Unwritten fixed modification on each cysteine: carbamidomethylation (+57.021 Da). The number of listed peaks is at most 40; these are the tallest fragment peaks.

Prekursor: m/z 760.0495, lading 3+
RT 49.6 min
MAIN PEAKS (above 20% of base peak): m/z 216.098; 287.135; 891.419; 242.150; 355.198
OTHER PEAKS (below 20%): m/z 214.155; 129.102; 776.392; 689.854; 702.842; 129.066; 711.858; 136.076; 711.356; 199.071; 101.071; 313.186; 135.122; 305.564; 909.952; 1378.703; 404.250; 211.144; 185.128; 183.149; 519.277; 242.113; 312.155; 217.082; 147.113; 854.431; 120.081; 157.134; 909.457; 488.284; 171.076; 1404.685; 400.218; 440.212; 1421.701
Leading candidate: TNALQISEPLYR[Deamidated]DAWDKEK
ID confidence: high, 90%
Mods: citrullination on R12 | Monoisotopic mass: 2277.1277 Da | Matched intensity: 73% | Bonds covered: 9 of 18 | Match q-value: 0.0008 | Source protein: Nebulin (Neb, A0A571BF58) | Protein's organism: Mus musculus | Precursor neutral mass: 2277.127 Da | Residues whose order the peaks leave open: T1-N2, Q5-E8, P9-R12, A14-W15, K17-E18
Fragment ions: b2 216.098, b3 287.135, y7 891.419, internal LQ 242.150, internal LQ-CO 214.155, y1-H2O 129.102, y6 776.392, y11-NH3 2+ 702.842, y11 2+ iso1 711.858, imm(Y) 136.076, y11 2+ 711.356, b2-NH3 199.071, imm(Q) 101.071, internal ALQ 313.186, y3 404.250, internal PL 211.144, internal AL 185.128, internal PL-CO 183.149, y4 519.277, internal SE 217.082, y1 147.113, internal AL-CO 157.134, y11-NH3 1404.685, b4 400.218, y11 1421.701

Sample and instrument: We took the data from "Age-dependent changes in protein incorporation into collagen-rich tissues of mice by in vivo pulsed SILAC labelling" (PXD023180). Sample from Mus musculus. Recorded for this sample: treatment: pulsed SILAC heavy lysine diet. Protein cleavage by trypsin. Fragmentation method: HCD.